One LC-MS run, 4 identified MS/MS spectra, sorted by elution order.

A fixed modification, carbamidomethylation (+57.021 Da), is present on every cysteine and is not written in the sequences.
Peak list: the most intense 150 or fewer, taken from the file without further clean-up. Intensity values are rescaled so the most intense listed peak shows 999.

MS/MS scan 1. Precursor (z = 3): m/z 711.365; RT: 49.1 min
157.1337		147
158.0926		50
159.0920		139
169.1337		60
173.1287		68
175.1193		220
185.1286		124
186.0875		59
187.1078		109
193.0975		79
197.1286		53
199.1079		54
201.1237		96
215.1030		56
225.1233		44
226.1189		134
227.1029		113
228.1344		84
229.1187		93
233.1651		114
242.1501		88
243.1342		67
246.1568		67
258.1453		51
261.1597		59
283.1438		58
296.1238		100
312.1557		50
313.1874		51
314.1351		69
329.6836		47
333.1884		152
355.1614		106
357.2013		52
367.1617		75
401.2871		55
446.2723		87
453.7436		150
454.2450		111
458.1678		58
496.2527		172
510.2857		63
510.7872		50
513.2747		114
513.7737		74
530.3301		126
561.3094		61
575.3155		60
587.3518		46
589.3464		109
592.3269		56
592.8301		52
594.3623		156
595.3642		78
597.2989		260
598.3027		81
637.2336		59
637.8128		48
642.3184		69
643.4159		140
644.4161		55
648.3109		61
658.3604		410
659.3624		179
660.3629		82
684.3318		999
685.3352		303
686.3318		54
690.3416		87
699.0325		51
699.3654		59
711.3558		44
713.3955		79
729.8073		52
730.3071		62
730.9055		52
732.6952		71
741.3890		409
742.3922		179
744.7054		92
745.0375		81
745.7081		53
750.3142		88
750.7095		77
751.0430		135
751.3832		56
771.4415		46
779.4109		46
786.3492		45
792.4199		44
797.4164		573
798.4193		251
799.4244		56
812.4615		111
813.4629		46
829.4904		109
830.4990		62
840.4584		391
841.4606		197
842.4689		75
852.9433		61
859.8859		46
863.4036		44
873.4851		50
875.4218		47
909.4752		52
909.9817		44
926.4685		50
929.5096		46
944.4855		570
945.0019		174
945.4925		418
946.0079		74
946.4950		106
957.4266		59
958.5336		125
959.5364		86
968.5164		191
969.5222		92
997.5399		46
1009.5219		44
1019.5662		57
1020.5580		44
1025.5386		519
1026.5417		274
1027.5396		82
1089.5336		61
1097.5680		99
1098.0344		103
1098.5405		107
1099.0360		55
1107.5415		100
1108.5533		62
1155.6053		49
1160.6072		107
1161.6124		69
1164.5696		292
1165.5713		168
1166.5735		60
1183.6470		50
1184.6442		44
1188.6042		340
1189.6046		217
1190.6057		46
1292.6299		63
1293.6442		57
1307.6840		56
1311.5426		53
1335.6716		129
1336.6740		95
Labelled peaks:
| m/z | ion |
|---|---|
| 175.12 | y1 +R |
| 246.16 | y2 +A |
| 333.19 | y3 +S |
| 496.25 | y4 +Y |
| 597.30 | y5 +T |
| 684.33 | y6 +S |
| 797.42 | y7 +L |
| 944.49 | y8 +F |
| 1107.54 | y9 +Y |
| 1164.57 | y10 +G |
| 1292.63 | y11 +Q |
| 215.10 | b2 +DV |
| 642.32 | b6 |
| 741.39 | b7 +V |
| 840.46 | b8 +V |
| 968.52 | b9 +Q |
| 1025.54 | b10 +G |
| 513.27 | b10^2 |
| 1188.60 | b11 +Y |
| 1335.67 | b12 +F |
| 158.09 | y1-17 |
| 779.41 | y7-18 |
| 926.47 | y8-18 |
| 1089.53 | y9-18 |
| 637.81 | y11-18^2 |
| 187.11 | a2 |
| 713.40 | a7 |
| 812.46 | a8 |
| 997.54 | a10 |
| 1160.61 | a11 |
| 1307.68 | a12 |
| 173.13 | int(LS-28) |
| 186.09 | int(QG) |
| 201.12 | int(LS) |
| 228.13 | int(VQ) |
| 233.17 | int(FL-28) |
| 261.16 | int(FL) |
| 513.77 | b10^2 13C |
| 598.30 | y5 13C |
| 685.34 | y6 13C |
| 742.39 | b7 13C |
| 798.42 | y7 13C |
| 799.42 | y7 13C2 |
| 813.46 | a8 13C |
| 841.46 | b8 13C |
| 842.47 | b8 13C2 |
| 945.49 | y8 13C |
| 946.50 | y8 13C2 |
| 969.52 | b9 13C |
| 1026.54 | b10 13C |
| 1027.54 | b10 13C2 |
| 1108.55 | y9 13C |
| 1161.61 | a11 13C |
| 1165.57 | y10 13C |
| 1166.57 | y10 13C2 |
| 1189.60 | b11 13C |
| 1190.61 | b11 13C2 |
| 1293.64 | y11 13C |
| 1336.67 | b12 13C |
Top candidate: DVVRDGVVQGYFLSTYSAR
P(correct): 0.99
Likely also present: IREIHEQIPDTHLVMHGSSSVPQEWLEIIR [z=5] - y3 401.29, y4 530.33, y5 643.42, y6 829.49, y7 958.53, b8 1019.57, y9 1183.65

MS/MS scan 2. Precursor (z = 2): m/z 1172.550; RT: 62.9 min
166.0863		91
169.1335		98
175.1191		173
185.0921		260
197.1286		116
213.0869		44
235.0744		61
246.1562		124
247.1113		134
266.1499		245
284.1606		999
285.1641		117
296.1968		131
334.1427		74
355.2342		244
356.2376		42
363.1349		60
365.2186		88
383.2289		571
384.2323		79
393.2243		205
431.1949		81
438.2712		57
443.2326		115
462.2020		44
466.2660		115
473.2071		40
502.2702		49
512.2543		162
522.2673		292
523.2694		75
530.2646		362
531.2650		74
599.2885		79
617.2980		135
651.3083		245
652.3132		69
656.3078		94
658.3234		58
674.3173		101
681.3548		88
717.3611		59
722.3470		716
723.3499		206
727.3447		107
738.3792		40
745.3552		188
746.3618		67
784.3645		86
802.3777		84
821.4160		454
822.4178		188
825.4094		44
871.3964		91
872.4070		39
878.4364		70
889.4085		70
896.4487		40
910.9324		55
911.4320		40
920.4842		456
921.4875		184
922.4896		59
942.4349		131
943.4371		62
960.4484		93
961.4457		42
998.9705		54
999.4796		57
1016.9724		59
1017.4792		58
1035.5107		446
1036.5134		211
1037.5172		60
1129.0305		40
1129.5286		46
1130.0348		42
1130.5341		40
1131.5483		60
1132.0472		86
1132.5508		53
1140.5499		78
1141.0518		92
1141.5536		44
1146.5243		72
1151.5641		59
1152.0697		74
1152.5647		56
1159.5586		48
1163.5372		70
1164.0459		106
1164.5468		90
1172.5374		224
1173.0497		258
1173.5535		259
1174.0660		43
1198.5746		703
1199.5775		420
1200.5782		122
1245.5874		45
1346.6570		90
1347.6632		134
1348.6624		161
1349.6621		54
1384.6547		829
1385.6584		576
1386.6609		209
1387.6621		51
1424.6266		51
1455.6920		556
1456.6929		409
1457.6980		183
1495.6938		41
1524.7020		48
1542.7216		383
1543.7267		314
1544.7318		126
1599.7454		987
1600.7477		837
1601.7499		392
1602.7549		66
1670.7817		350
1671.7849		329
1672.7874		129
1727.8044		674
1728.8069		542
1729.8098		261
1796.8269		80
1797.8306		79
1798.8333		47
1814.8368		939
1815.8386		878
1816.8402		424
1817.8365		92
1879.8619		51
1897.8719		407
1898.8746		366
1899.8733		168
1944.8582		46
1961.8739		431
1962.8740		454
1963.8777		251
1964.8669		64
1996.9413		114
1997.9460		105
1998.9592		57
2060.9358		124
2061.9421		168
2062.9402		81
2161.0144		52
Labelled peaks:
| m/z | ion |
|---|---|
| 175.12 | y1 +R |
| 246.16 | y2 +A |
| 393.22 | y3 +F |
| 522.27 | y4 +E |
| 651.31 | y5 +E |
| 722.35 | y6 +A |
| 821.42 | y7 +V |
| 920.48 | y8 +V |
| 1035.51 | y9 +D |
| 1198.57 | y10 +Y |
| 1384.65 | y11 +W |
| 1455.69 | y12 +A |
| 1542.72 | y13 +S |
| 1599.75 | y14 +G |
| 1670.78 | y15 +A |
| 1727.80 | y16 +G |
| 1814.84 | y17 +S |
| 1961.87 | y18 +M[Oxidation] |
| 2060.94 | y19 +V |
| 1129.03 | y21^2 +PV |
| 185.09 | b2 +SP |
| 284.16 | b3 +V |
| 383.23 | b4 +V |
| 530.26 | b5 +M[Oxidation] |
| 617.30 | b6 +S |
| 674.32 | b7 +G |
| 745.36 | b8 +A |
| 802.38 | b9 +G |
| 889.41 | b10 +S |
| 960.45 | b11 +A |
| 1146.52 | b12 +W |
| 1424.63 | b14 +YD |
| 1524.70 | y13-18 |
| 1796.83 | y17-18 |
| 1897.87 | y18-64 |
| 1996.94 | y19-64 |
| 266.15 | b3-18 |
| 365.22 | b4-18 |
| 466.27 | b5-64 |
| 512.25 | b5-18 |
| 599.29 | b6-18 |
| 656.31 | b7-18 |
| 681.35 | b8-64 |
| 727.34 | b8-18 |
| 738.38 | b9-64 |
| 784.36 | b9-18 |
| 825.41 | b10-64 |
| 871.40 | b10-18 |
| 896.45 | b11-64 |
| 942.43 | b11-18 |
| 1245.59 | b13-64 |
| 355.23 | a4 |
| 502.27 | a5 |
| 717.36 | a8 |
| 1140.55 | precursor-64^2 |
| 1163.54 | precursor-18^2 |
| 169.13 | int(PV-28) |
| 197.13 | int(PV) |
| 235.07 | int(M[Oxidation]S) |
| 247.11 | int(VM[Oxidation]) |
| 296.20 | int(PVV) |
| 334.14 | int(VM[Oxidation]S) |
| 363.13 | int(M[Oxidation]SGA) |
| 443.23 | int(PVVM[Oxidation]) |
| 285.16 | b3 13C |
| 356.24 | a4 13C |
| 384.23 | b4 13C |
| 523.27 | y4 13C |
| 531.27 | b5 13C |
| 652.31 | y5 13C |
| 723.35 | y6 13C |
| 746.36 | b8 13C |
| 822.42 | y7 13C |
| 872.41 | b10-18 13C |
| 921.49 | y8 13C |
| 922.49 | y8 13C2 |
| 943.44 | b11-18 13C |
| 961.45 | b11 13C |
| 1036.51 | y9 13C |
| 1037.52 | y9 13C2 |
| 1129.53 | y21^2 13C |
| 1130.03 | y21^2 13C2 |
| 1130.53 | y21^2 13C3 |
| 1141.05 | precursor-64^2 13C |
| 1141.55 | precursor-64^2 13C2 |
| 1164.05 | precursor-18^2 13C |
| 1164.55 | precursor-18^2 13C2 |
| 1199.58 | y10 13C |
| 1200.58 | y10 13C2 |
| 1385.66 | y11 13C |
| 1386.66 | y11 13C2 |
| 1387.66 | y11 13C3 |
| 1456.69 | y12 13C |
| 1457.70 | y12 13C2 |
| 1543.73 | y13 13C |
| 1544.73 | y13 13C2 |
| 1600.75 | y14 13C |
| 1601.75 | y14 13C2 |
| 1602.75 | y14 13C3 |
| 1671.78 | y15 13C |
| 1672.79 | y15 13C2 |
| 1728.81 | y16 13C |
| 1729.81 | y16 13C2 |
| 1797.83 | y17-18 13C |
| 1798.83 | y17-18 13C2 |
| 1815.84 | y17 13C |
| 1816.84 | y17 13C2 |
| 1817.84 | y17 13C3 |
| 1898.87 | y18-64 13C |
| 1899.87 | y18-64 13C2 |
| 1962.87 | y18 13C |
| 1963.88 | y18 13C2 |
| 1964.87 | y18 13C3 |
| 1997.95 | y19-64 13C |
| 1998.96 | y19-64 13C2 |
| 2061.94 | y19 13C |
| 2062.94 | y19 13C2 |
Top candidate: SPVVM[Oxidation]SGAGSAWYDVVAEEFAR
P(correct): 0.99

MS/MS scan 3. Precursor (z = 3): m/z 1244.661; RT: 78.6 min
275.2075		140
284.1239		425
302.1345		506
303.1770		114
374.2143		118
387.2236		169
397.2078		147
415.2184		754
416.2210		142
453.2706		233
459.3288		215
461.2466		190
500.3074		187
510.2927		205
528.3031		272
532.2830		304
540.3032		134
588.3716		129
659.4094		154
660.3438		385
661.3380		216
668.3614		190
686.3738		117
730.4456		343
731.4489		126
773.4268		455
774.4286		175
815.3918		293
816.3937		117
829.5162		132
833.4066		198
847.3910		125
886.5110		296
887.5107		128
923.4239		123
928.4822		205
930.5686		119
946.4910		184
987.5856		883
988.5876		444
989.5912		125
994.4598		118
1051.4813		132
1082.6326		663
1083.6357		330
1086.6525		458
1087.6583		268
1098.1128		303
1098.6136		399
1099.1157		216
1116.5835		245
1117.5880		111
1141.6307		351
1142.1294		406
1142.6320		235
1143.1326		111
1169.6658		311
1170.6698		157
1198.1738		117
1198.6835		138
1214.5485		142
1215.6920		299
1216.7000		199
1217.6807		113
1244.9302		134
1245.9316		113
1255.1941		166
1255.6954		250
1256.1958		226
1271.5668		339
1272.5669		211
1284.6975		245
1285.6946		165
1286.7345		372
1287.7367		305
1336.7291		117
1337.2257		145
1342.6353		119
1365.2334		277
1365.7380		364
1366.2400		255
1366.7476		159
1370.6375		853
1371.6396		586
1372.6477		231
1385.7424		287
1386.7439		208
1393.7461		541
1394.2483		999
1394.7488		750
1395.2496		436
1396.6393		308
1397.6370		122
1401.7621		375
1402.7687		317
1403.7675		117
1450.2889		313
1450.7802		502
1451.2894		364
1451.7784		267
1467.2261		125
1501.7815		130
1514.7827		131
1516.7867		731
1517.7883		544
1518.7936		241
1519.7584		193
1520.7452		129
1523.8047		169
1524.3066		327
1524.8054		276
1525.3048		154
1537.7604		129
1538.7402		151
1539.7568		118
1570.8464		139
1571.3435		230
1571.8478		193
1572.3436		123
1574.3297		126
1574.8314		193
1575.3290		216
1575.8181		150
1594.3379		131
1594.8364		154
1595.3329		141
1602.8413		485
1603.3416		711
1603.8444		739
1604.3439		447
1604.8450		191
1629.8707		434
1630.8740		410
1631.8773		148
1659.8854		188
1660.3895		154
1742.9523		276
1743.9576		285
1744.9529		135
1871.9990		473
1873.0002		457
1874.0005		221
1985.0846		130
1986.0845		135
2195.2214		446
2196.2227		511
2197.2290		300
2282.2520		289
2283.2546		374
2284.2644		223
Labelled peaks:
| m/z | ion |
|---|---|
| 275.21 | y2 +KK |
| 459.33 | y4 +AL |
| 588.37 | y5 +E |
| 659.41 | y6 +A |
| 730.45 | y7 +A |
| 829.52 | y8 +V |
| 930.57 | y9 +T |
| 987.59 | y10 +G |
| 1086.65 | y11 +V |
| 1215.69 | y12 +E |
| 1286.73 | y13 +A |
| 1401.76 | y14 +D |
| 1516.79 | y15 +D |
| 1629.87 | y16 +L |
| 1742.95 | y17 +L |
| 1872.00 | y18 +E |
| 1985.08 | y19 +I |
| 2195.22 | y21 +PL |
| 1098.11 | y21^2 |
| 2282.25 | y22 +S |
| 1141.63 | y22^2 |
| 1198.17 | y23^2 +I |
| 1255.19 | y24^2 +N |
| 1336.73 | y25^2 +Y |
| 1365.23 | y26^2 +G |
| 1393.75 | y27^2 +G |
| 1450.29 | y28^2 +L |
| 1523.80 | y29^2 +M[Oxidation] |
| 1574.33 | y30^2 +T |
| 1602.84 | y31^2 +G |
| 302.13 | b3 +ATE |
| 415.22 | b4 +L |
| 528.30 | b5 +L |
| 686.37 | b7 +GT |
| 833.41 | b8 +M[Oxidation] |
| 946.49 | b9 +L |
| 1537.76 | b15 |
| 1570.85 | y31-64^2 |
| 284.12 | b3-18 |
| 397.21 | b4-18 |
| 510.29 | b5-18 |
| 668.36 | b7-18 |
| 815.39 | b8-18 |
| 928.48 | b9-18 |
| 1519.76 | b15-18 |
| 387.22 | a4 |
| 500.31 | a5 |
| 453.27 | int(PLIE) |
| 416.22 | b4 13C |
| 731.45 | y7 13C |
| 816.39 | b8-18 13C |
| 988.59 | y10 13C |
| 989.59 | y10 13C2 |
| 1087.66 | y11 13C |
| 1098.61 | y21^2 13C |
| 1099.12 | y21^2 13C2 |
| 1142.13 | y22^2 13C |
| 1142.63 | y22^2 13C2 |
| 1143.13 | y22^2 13C3 |
| 1198.68 | y23^2 13C |
| 1216.70 | y12 13C |
| 1255.70 | y24^2 13C |
| 1256.20 | y24^2 13C2 |
| 1287.74 | y13 13C |
| 1337.23 | y25^2 13C |
| 1365.74 | y26^2 13C |
| 1366.24 | y26^2 13C2 |
| 1366.75 | y26^2 13C3 |
| 1394.25 | y27^2 13C |
| 1394.75 | y27^2 13C2 |
| 1395.25 | y27^2 13C3 |
| 1402.77 | y14 13C |
| 1403.77 | y14 13C2 |
| 1450.78 | y28^2 13C |
| 1451.29 | y28^2 13C2 |
| 1517.79 | y15 13C |
| 1518.79 | y15 13C2 |
| 1524.31 | y29^2 13C |
| 1524.81 | y29^2 13C2 |
| 1525.30 | y29^2 13C3 |
| 1571.34 | y31-64^2 13C |
| 1571.85 | y31-64^2 13C2 |
| 1572.34 | y31-64^2 13C3 |
| 1574.83 | y30^2 13C |
| 1575.33 | y30^2 13C2 |
| 1575.82 | y30^2 13C3 |
| 1603.34 | y31^2 13C |
| 1603.84 | y31^2 13C2 |
| 1604.34 | y31^2 13C3 |
| 1630.87 | y16 13C |
| 1631.88 | y16 13C2 |
| 1743.96 | y17 13C |
| 1744.95 | y17 13C2 |
| 1873.00 | y18 13C |
| 1874.00 | y18 13C2 |
| 1986.08 | y19 13C |
| 2196.22 | y21 13C |
| 2197.23 | y21 13C2 |
| 2283.25 | y22 13C |
| 2284.26 | y22 13C2 |
Top candidate: ATELLGTM[Oxidation]LGGYNISPLIELLDDAEVGTVAAEALKK
P(correct): 0.99

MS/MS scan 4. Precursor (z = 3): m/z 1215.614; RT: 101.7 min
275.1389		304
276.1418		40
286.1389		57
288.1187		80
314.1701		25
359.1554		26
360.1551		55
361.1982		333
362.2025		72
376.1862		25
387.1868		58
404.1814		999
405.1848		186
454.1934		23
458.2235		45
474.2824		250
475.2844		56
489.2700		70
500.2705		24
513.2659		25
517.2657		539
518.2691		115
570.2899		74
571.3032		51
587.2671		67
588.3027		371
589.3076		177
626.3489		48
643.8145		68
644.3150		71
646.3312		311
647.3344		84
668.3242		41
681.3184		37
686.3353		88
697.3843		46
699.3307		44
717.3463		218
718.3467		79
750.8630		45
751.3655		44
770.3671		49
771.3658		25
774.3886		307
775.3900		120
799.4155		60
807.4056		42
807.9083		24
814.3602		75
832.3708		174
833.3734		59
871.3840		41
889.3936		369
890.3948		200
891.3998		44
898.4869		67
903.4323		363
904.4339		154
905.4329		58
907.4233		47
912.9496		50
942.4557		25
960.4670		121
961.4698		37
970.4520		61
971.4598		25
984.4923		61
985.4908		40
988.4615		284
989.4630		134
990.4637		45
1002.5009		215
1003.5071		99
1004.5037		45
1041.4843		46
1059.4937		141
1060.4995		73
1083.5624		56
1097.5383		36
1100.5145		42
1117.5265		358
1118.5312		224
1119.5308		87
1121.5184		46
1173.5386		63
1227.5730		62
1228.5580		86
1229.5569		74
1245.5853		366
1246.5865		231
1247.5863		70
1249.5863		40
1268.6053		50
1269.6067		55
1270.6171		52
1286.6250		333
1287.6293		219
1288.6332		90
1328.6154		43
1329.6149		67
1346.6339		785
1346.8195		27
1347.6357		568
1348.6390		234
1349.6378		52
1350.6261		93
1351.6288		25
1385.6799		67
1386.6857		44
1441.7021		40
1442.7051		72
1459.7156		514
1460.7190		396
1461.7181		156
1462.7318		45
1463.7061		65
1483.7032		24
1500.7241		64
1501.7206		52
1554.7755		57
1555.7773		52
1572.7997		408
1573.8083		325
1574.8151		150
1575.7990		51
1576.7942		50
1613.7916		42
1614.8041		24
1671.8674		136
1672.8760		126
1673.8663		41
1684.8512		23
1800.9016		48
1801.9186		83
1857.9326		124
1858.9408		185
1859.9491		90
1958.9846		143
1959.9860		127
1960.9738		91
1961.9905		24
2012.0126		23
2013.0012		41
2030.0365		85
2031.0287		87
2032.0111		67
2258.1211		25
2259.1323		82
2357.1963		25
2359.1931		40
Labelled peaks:
| m/z | ion |
|---|---|
| 361.20 | y2 +WR |
| 474.28 | y3 +I |
| 646.33 | y5 +GD |
| 774.39 | y6 +Q |
| 903.43 | y7 +E |
| 1002.50 | y8 +V |
| 1117.53 | y9 +D |
| 1245.59 | y10 +Q |
| 1346.63 | y11 +T |
| 1459.72 | y12 +L |
| 1572.80 | y13 +L |
| 1671.87 | y14 +V |
| 1800.90 | y15 +E |
| 1857.93 | y16 +G |
| 1958.98 | y17 +T |
| 2258.12 | y20 +DLA |
| 2357.20 | y21 +V |
| 571.30 | y4-18 |
| 984.49 | y8-18 |
| 1227.57 | y10-18 |
| 1228.56 | y10-17 |
| 1328.62 | y11-18 |
| 1329.61 | y11-17 |
| 1441.70 | y12-18 |
| 2012.01 | y18-18 |
| 2013.00 | y18-17 |
| 360.16 | b3-18 |
| 286.14 | int(GEV) |
| 288.12 | int(TGE) |
| 314.17 | int(EIA) |
| 359.16 | int(ATGE) |
| 387.19 | int(TGEV) |
| 458.22 | int(LTQD) |
| 362.20 | y2 13C |
| 475.28 | y3 13C |
| 647.33 | y5 13C |
| 775.39 | y6 13C |
| 904.43 | y7 13C |
| 905.43 | y7 13C2 |
| 985.49 | y8-18 13C |
| 1003.51 | y8 13C |
| 1004.50 | y8 13C2 |
| 1118.53 | y9 13C |
| 1119.53 | y9 13C2 |
| 1229.56 | y10-17 13C |
| 1246.59 | y10 13C |
| 1247.59 | y10 13C2 |
| 1347.64 | y11 13C |
| 1348.64 | y11 13C2 |
| 1349.64 | y11 13C3 |
| 1460.72 | y12 13C |
| 1461.72 | y12 13C2 |
| 1462.73 | y12 13C3 |
| 1573.81 | y13 13C |
| 1574.82 | y13 13C2 |
| 1672.88 | y14 13C |
| 1673.87 | y14 13C2 |
| 1801.92 | y15 13C |
| 1858.94 | y16 13C |
| 1859.95 | y16 13C2 |
| 1959.99 | y17 13C |
| 1960.97 | y17 13C2 |
| 1961.99 | y17 13C3 |
Top candidate: TFEIAEDGVVNIVDLATGEVLLTQDVEQGDIWR
P(correct): 0.98

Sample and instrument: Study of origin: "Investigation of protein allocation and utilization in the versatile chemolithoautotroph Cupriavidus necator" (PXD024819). The sample material stems from Cupriavidus necator H16. Proteolysis: trypsin. The spectra come from Q Exactive HF, and fragmentation was by HCD.